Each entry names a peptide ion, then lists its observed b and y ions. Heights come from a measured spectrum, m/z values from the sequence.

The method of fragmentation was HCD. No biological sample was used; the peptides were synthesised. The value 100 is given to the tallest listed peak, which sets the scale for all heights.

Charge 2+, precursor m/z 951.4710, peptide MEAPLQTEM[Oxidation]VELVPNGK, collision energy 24
147.11 1 y1
204.13 3 y2
261.09 6 b2
318.18 2 y3
332.13 6 b3
415.23 100 y4
429.18 2 b4
514.30 9 y5
542.26 3 b5
566.29 1 y10++
616.81 1 y11++
627.38 4 y6
670.32 4 b6
680.84 1 y12++
737.38 1 y13++
756.43 4 y7
771.37 3 b7
785.91 40 y14++
821.43 19 y15++
855.49 2 y8
885.95 1 y16++
900.41 1 b8
1002.53 3 y9
1047.45 2 b9
1131.57 4 y10
1146.52 3 b10
1232.62 9 y11
1275.56 2 b11
1360.68 5 y12
1388.64 4 b12
1473.76 1 y13
1487.71 10 b13
1570.81 4 y14
1641.85 1 y15

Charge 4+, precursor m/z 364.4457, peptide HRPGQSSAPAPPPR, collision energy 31
175.12 28 y1
185.12 7 y3++
233.64 34 y4++
272.17 16 y2
288.65 3 b5++
294.17 15 b2
332.17 14 b6++
369.22 69 y3
375.69 52 b7++
411.20 100 b8++
459.73 11 b9++
466.28 88 y4
495.25 8 b10++
537.31 8 y5
576.30 3 b5
750.36 7 b7
821.40 22 b8

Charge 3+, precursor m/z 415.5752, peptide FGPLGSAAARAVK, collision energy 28
147.11 14 y1
205.10 23 b2
246.18 2 y2
272.68 1 y5++
302.15 6 b3
308.20 2 y6++
317.22 1 y3
343.72 9 y7++
387.24 17 y8++
415.75 100 y9++
472.29 52 y10++
500.27 1 b11++
520.81 58 y11++
544.36 7 y5
549.32 68 y12++
559.29 1 b6
615.39 11 y6
686.43 8 y7
773.46 8 y8
830.48 24 y9
943.57 7 y10

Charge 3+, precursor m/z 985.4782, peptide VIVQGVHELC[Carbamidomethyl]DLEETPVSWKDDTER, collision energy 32
175.12 28 y1
213.16 49 b2
304.16 3 y2
312.23 11 b3
405.21 32 y3
440.29 5 b4
475.22 8 y7++
497.31 10 b5
518.74 18 y8++
520.24 21 y4
568.27 3 y9++
596.38 4 b6
616.80 77 y10++
625.81 24 b11++
635.26 22 y5
667.32 26 y11++
731.84 7 y12++
733.44 8 b7
746.88 6 b13++
763.36 28 y6
796.37 6 y13++
852.91 5 y14++
862.48 13 b8
910.42 4 y15++
949.44 24 y7
975.56 18 b9
990.44 7 y16++
1036.47 49 y8
1046.98 10 y17++
1111.50 8 y18++
1135.54 20 y9
1180.03 18 y19++
1232.59 100 y10
1250.62 30 b11
1258.07 10 y21++
1333.64 20 y11
1363.70 13 b12
1371.64 9 y23++
1462.68 13 y12
1492.75 15 b13
1591.72 6 y13
1621.79 10 b14
1722.84 5 b15

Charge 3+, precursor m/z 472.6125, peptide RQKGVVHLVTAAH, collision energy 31
156.08 100 y1
227.11 13 y2
285.18 1 b5++
298.15 5 y3
374.71 21 y7++
399.20 15 y4
403.24 55 b7++
459.79 32 b8++
498.27 23 y5
509.32 11 b9++
559.84 9 b10++
569.35 7 b5
595.36 12 b11++
611.35 20 y6
668.42 13 b6
748.41 5 y7
805.48 3 b7

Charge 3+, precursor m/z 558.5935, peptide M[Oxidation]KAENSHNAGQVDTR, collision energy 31
175.12 3 y1
276.14 10 b2
276.17 94 y2
339.15 1 b6++
347.17 5 b3
391.19 5 y3
407.68 12 b7++
430.71 1 y8++
464.70 24 b8++
476.22 3 b4
490.26 7 y4
499.24 8 y9++
500.22 15 b9++
528.73 4 b10++
542.76 5 y10++
590.26 1 b5
592.76 11 b11++
599.78 6 y11++
618.32 5 y5
642.29 4 b12++
664.30 13 y12++
675.34 33 y6
677.29 6 b6
699.81 100 b13++
699.82 100 y13++
746.38 27 y7
750.33 3 b14++
763.87 8 y14++
814.35 4 b7
860.42 28 y8
997.48 2 y9

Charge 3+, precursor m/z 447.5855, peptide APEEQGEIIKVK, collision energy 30
147.11 71 y1
169.10 26 b2
244.18 13 y4++
246.18 36 y2
298.14 9 b3
300.73 23 y5++
374.28 57 y3
427.18 13 b4
487.36 100 y4
586.83 35 y10++
600.44 52 y5
612.26 18 b6
635.36 64 y11++
741.30 22 b7
786.51 20 y7
1043.61 10 y9